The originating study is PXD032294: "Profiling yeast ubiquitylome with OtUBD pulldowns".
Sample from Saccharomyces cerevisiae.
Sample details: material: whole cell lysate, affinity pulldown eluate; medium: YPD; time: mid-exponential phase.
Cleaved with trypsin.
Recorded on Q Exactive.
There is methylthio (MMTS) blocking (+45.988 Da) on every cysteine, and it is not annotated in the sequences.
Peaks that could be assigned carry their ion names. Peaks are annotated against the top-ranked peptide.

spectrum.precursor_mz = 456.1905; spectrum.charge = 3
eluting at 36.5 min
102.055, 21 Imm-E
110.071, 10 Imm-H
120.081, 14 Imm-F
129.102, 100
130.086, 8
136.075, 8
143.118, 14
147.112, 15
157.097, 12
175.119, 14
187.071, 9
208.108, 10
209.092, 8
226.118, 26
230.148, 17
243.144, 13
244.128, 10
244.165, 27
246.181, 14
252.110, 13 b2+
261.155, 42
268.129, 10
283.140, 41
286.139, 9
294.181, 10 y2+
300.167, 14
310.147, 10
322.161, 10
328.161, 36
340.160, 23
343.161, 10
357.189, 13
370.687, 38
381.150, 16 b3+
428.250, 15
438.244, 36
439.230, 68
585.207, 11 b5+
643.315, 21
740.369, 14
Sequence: NHEM(ox)GEEETKF
Confidence in the match: good
Modified residues: oxidation on M4
Intensity explained: 12%
Bonds covered: 4 of 10
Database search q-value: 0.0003
From protein: Tricalbin-1 (TCB1, Q12466)
Position in protein: 1176-1186
Protein's organism: Saccharomyces cerevisiae
Order not fixed by the main ion series: N1-H2, M4-G5, E6-T9, K10-F11